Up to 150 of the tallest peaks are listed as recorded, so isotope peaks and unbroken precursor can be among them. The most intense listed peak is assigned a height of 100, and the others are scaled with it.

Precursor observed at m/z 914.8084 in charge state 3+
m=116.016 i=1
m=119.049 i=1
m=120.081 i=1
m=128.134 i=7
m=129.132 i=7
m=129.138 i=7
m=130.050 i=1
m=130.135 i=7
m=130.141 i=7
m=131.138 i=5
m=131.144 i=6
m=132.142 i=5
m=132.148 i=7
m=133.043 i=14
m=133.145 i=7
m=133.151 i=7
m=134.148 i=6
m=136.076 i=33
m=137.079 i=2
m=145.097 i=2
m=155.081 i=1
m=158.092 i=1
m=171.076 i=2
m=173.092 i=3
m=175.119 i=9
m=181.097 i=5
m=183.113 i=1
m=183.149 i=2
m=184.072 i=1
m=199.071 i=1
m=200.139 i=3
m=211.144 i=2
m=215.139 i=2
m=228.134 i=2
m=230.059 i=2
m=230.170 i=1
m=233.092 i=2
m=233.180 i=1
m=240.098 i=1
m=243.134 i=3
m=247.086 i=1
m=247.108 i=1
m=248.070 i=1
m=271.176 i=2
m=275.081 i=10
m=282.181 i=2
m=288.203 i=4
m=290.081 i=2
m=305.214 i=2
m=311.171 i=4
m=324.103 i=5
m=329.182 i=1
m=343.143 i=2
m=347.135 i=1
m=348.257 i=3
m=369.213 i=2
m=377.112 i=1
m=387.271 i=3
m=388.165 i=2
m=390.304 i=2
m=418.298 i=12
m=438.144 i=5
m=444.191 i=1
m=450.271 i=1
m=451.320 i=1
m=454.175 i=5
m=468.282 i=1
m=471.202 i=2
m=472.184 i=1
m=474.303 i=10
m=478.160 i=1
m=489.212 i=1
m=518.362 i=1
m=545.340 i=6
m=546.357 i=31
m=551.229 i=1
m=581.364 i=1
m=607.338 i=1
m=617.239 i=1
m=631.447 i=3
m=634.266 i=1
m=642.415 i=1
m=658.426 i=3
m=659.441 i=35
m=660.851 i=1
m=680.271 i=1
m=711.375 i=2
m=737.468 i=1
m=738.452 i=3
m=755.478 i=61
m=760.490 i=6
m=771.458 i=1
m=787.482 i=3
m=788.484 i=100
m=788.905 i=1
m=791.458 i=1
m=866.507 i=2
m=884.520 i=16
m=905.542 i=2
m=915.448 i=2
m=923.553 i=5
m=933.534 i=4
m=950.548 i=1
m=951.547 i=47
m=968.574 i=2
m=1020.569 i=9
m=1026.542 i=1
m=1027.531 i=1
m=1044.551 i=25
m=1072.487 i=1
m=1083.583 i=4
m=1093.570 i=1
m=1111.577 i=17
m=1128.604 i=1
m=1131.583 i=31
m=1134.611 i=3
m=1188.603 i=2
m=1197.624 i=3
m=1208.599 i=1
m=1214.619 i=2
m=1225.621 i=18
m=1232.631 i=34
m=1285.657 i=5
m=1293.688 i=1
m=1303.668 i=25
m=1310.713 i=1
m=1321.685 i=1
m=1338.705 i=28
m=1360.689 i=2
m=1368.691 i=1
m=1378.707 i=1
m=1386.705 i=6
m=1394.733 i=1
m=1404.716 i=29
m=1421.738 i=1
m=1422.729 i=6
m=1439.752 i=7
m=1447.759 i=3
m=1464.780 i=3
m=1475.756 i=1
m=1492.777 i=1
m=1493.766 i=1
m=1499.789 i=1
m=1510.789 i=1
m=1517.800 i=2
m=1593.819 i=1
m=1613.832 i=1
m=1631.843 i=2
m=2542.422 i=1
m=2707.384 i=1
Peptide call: (+304.21)-LQLEYC(+57.02)NLTATSC(+57.02)EPLASVLR [very high]
PTMs: a TMTpro tag on the N-terminus, carbamidomethylation on C6 and carbamidomethylation on C13; Elemental formula: C112[13C]7H197N29[15N]2O38S2; Calculated mass: 2741.4053 Da; Mass error: -0.7 ppm; Intensity explained: 91%; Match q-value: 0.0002; Protein match: Ribonuclease inhibitor (Rnh1, P29315); Position in protein: 142-162; Organism: Rattus norvegicus; Precursor neutral mass: 2741.403 Da
Interpreted peaks: y1 at 175.12, y2 at 288.20, y3 at 387.27, y4 at 474.30, y5 at 545.34, y6 at 658.43, y7 at 755.48, y8 at 884.52, y9 at 1044.55, y10 at 1131.58, y11 at 1232.63, y12 at 1303.67, y13 at 1404.72, y14 at 1517.80, y15 at 1631.84, b1 at 418.30, b2 at 546.36, b3 at 659.44, b4 at 788.48, b5 at 951.55, b6 at 1111.58, b7 at 1225.62, b8 at 1338.71, b9 at 1439.75, b10 at 1510.79, y1-NH3 at 158.09, y2-NH3 at 271.18, y7-H2O at 737.47, y7-NH3 at 738.45, y8-H2O at 866.51, y9-H2O at 1026.54, y9-NH3 at 1027.53, y11-H2O at 1214.62, y12-H2O at 1285.66, y13-H2O at 1386.71, y14-H2O at 1499.79, y15-H2O at 1613.83, b3-NH3 at 642.42, b4-NH3 at 771.46, b5-H2O at 933.53, b6-H2O at 1093.57, b7-NH3 at 1208.60, b8-NH3 at 1321.69, b9-H2O at 1421.74, b9-NH3 at 1422.73, b10-H2O at 1492.78, b10-NH3 at 1493.77, b11-H2O at 1593.82, a1 at 390.30, a2 at 518.36, a3 at 631.45, a4 at 760.49, a5 at 923.55, a6 at 1083.58, a7 at 1197.62, a8 at 1310.71, TA-CO internal at 145.10, TA-H2O internal at 155.08, TA internal at 173.09, PL-CO internal at 183.15, NL-CO internal at 200.14, PL internal at 211.14, LT internal at 215.14, NL internal at 228.13, SC(+57.02)-H2O internal at 230.06, LE internal at 243.13, C(+57.02)N-CO internal at 247.09, SC(+57.02) internal at 248.07, C(+57.02)N internal at 275.08, PLA internal at 282.18, C(+57.02)E internal at 290.08, NLT-H2O internal at 311.17, YC(+57.02) internal at 324.10, NLT internal at 329.18, PLAS internal at 369.21, SC(+57.02)E internal at 377.11, C(+57.02)NL internal at 388.17, YC(+57.02)N internal at 438.14, PLASV internal at 468.28, TSC(+57.02)E internal at 478.16, C(+57.02)NLT internal at 489.21, YC(+57.02)NL internal at 551.23, PLASVL internal at 581.36, imm. C(cam) at 133.04, imm. Y at 136.08, tag ion at 305.21, tag reporter at 128.13, tag reporter at 129.13, tag reporter at 129.14, tag reporter at 130.14, tag reporter at 130.14, tag reporter at 131.14, tag reporter at 131.14, tag reporter at 132.14, tag reporter at 132.15, tag reporter at 133.15, tag reporter at 133.15, tag reporter at 134.15, imm. Y M+1 at 137.08

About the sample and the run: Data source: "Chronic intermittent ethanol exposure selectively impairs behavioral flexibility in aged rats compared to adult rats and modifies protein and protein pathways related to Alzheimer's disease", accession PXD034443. Sample organism: Rattus norvegicus. The sample: material: hippocampus; time: aged (70 weeks old at start); tmt mix: ethanol gavage and water gavage rats; fraction: 6. Digest: trypsin. The measurements were made on Q Exactive HF.